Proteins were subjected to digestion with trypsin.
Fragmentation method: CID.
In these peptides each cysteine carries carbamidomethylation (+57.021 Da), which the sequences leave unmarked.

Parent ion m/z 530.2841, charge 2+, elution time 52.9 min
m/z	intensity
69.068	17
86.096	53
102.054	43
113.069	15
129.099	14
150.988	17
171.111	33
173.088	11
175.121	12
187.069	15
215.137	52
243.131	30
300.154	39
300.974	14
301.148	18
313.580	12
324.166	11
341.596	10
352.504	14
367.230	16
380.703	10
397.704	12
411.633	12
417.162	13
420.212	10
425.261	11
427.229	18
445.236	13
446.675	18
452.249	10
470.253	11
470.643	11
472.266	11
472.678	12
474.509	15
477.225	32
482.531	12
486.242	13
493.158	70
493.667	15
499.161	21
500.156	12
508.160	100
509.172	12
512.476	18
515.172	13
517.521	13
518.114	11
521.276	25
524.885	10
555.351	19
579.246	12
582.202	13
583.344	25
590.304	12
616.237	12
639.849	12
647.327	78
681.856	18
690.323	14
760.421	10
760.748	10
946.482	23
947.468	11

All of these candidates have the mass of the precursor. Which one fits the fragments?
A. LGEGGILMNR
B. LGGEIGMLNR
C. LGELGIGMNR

Answer: C
Matched ions (b and y): 6 for A, 6 for B and 12 for C.

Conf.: 99%
Peaks accounted for:
86.096	immonium L/I
102.054	immonium E
171.111	b2+
175.121	y1+
300.154	b3+
324.166	y6++
445.236	y8++
452.249	b5-H2O+
470.253	b5+
477.225	y4+
521.276	parent-H2O++
555.351	a6+
583.344	b6+
590.304	y5+
647.327	y6+
760.421	y7+
946.482	y9+